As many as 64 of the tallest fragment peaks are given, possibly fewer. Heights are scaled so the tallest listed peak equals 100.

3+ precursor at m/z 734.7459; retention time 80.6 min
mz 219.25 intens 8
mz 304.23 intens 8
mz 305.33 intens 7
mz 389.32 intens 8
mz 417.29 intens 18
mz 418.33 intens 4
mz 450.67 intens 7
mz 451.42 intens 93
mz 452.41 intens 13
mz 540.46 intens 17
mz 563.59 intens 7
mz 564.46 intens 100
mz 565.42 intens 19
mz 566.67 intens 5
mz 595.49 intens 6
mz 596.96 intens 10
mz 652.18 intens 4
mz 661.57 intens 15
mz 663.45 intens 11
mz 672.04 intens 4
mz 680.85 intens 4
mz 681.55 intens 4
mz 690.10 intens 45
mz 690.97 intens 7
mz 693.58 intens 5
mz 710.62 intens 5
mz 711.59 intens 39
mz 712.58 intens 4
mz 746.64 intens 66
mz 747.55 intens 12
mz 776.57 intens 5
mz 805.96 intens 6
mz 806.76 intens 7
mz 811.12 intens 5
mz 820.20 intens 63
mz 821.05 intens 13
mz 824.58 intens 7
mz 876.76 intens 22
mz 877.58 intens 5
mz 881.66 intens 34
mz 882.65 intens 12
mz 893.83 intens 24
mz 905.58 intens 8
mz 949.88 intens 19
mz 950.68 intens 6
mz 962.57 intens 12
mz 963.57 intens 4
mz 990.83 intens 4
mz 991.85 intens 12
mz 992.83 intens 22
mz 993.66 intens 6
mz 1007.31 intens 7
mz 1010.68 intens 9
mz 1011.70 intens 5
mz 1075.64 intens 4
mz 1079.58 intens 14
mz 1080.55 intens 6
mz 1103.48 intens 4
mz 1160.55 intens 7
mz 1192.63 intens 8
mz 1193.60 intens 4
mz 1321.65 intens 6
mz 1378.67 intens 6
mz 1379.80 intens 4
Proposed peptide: (+42.01)-M(+15.99)NIDDK(+304.21)LEGLFLK(+304.21) (confidence 0.99)
Modifications: acetylation on the N-terminus, oxidation on M1, an iTRAQ 8-plex tag on K6 and an iTRAQ 8-plex tag on K13; Calculated mass: 2201.2227 Da; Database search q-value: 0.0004
Labelled peaks: 304.23 -> b(2) | 389.32 -> a(3) | 417.29 -> b(3) | 418.33 -> b(3) iso1 | 451.42 -> y(1) | 452.41 -> y(1) iso1 | 540.46 -> b(6)^2 | 564.46 -> y(2) | 565.42 -> y(2) iso1 | 596.96 -> b(7)^2 | 661.57 -> b(8)^2 | 690.10 -> b(9)^2 | 693.58 -> y(3)-H2O | 711.59 -> y(3) | 712.58 -> y(3) iso1 | 746.64 -> b(10)^2 | 811.12 -> b(11)-H2O^2 | 820.20 -> b(11)^2 | 824.58 -> y(4) | 876.76 -> b(12)^2 | 881.66 -> y(5) | 882.65 -> y(5) iso1 | 893.83 -> y(10)^2 | 1007.31 -> y(12)^2 | 1010.68 -> y(6) | 1011.70 -> y(6) iso1 | 1079.58 -> b(6) | 1080.55 -> b(6) iso1 | 1192.63 -> b(7) | 1193.60 -> b(7) iso1 | 1321.65 -> b(8) | 1378.67 -> b(9) | 1379.80 -> b(9) iso1

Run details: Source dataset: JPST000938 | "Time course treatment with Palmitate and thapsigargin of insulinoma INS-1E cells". Species of origin: Rattus rattus. Recorded for this sample: material: INS-1E insulinoma cells; strain: INS-1E. Proteins were proteolysed with trypsin. MS instrument: LTQ Orbitrap Velos | fragmentation: CID. Fragment tolerance: 0.5 m/z.